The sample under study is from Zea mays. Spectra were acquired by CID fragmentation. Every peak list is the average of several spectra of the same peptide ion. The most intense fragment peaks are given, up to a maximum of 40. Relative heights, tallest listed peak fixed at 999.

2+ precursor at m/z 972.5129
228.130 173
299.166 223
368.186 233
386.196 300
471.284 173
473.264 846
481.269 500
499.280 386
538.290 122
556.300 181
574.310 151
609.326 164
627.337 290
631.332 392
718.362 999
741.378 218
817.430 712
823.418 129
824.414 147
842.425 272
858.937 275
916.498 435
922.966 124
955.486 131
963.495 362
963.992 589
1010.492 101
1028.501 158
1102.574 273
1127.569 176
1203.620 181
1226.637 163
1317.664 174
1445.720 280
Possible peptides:
1) VQASIGANTWVVSGTPQTK (confidence 99%)
Elemental formula: C85H138N24O28; Share of listed intensity explained: 99%; Bonds covered: 15 of 18
Annotation:
b2+ 228.130
b3+ 299.166
b4-H2O+ 368.186
b4+ 386.196
a5+ 471.284
y4+ 473.264
b5-H2O+ 481.269
b5+ 499.280
b6-H2O+ 538.290
b6+ 556.300
y5+ 574.310
b7-H2O+ 609.326
b7+ 627.337
y6+ 631.332
y7+ 718.362
b8+ 741.378
y8+ 817.430
y16++ 823.418
b9-H2O+ 824.414
b9+ 842.425
y17++ 858.937
y9+ 916.498
y18++ 922.966
precursor-H2O++ 963.495
precursor-NH3++ 963.992
b10-H2O+ 1010.492
b10+ 1028.501
y10+ 1102.574
b11+ 1127.569
y11+ 1203.620
b12+ 1226.637
y12+ 1317.664
y14+ 1445.720